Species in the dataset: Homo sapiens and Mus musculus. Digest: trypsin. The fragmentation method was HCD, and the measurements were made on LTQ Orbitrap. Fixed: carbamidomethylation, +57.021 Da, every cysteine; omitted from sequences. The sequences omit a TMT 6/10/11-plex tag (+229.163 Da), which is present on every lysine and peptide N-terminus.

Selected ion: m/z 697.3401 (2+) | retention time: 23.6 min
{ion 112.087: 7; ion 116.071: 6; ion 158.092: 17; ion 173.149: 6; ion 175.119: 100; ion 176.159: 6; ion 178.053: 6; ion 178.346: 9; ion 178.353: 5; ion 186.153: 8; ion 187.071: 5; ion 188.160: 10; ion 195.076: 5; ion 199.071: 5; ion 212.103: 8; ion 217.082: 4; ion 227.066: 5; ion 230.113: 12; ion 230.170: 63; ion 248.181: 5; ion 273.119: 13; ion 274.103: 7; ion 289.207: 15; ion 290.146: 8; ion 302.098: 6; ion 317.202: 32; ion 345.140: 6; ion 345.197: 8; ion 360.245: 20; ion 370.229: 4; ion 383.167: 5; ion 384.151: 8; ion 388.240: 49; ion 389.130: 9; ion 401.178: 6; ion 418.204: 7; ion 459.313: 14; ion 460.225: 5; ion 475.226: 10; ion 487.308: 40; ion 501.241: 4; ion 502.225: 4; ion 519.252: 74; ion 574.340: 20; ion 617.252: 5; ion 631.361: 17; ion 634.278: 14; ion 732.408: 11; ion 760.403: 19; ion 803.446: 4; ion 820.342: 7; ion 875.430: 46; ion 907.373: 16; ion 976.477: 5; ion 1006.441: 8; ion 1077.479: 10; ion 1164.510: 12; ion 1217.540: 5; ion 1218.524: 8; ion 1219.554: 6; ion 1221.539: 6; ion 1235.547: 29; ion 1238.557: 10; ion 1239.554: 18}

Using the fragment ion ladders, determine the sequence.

For precursor m/z 697.3401 and charge 2+: neutral mass 1392.666 Da.

The y ladder begins at 19.018 (water plus a proton) and is read from the C-terminus:
y1 175.119: +156.101 = R
y2 290.146: +115.027 = D
y3 418.204: +128.058 = Q
y4 519.252: +101.048 = T
y5 634.278: +115.026 = D
y ion 820.342: +186.064 = a gap, perhaps W, or A + D, or E + G
y ion 907.373: +87.031 = S
y ion 1006.441: +99.068 = V
y ion 1077.479: +71.038 = A
The whole peptide (MH+) lies 316.19 above the last y ion, matching S with the terminal +229.16

b series, N-terminal end first, starting from the mass of a proton (1.007):
b1 317.202: +316.195 = S with the terminal +229.16
b2 388.240: +71.038 = A
b3 487.308: +99.068 = V
b4 574.340: +87.032 = S
b5 631.361: +57.021 = G
b6 760.403: +129.042 = E
b7 875.430: +115.027 = D
b8 976.477: +101.047 = T
b10 1219.554: +243.077 = a gap, perhaps D + Q, or E + N
Subtracting water and the last b ion from MH+: 156.11 = R

Record: peptide SAVSGEDTQDR, matched; mass 1392.668 Da, calculated.

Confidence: near certain, 99%
Marked peaks: {"175.119": "y1", "519.252": "y4", "230.170": "whole tag", "388.240": "b2", "875.430": "b7", "487.308": "b3", "317.202": "b1", "360.245": "a2", "574.340": "b4", "760.403": "b6", "158.092": "y1-17", "631.361": "b5", "907.373": "y8", "289.207": "a1", "634.278": "y5", "459.313": "a3", "273.119": "y2-17", "230.113": "int. TQ", "732.408": "a6", "1077.479": "y10", "389.130": "int. SGED", "212.103": "int. TQ-18", "1006.441": "y9", "290.146": "y2", "820.342": "y7", "112.087": "Imm-R-17", "418.204": "y3", "274.103": "int. SGE", "1219.554": "b10", "401.178": "y3-17", "302.098": "int. GED", "345.140": "int. DTQ", "187.071": "int. GE", "976.477": "b8", "199.071": "int. DT-18", "617.252": "y5-17", "370.229": "b2-18", "502.225": "y4-17", "501.241": "y4-18", "217.082": "int. DT"}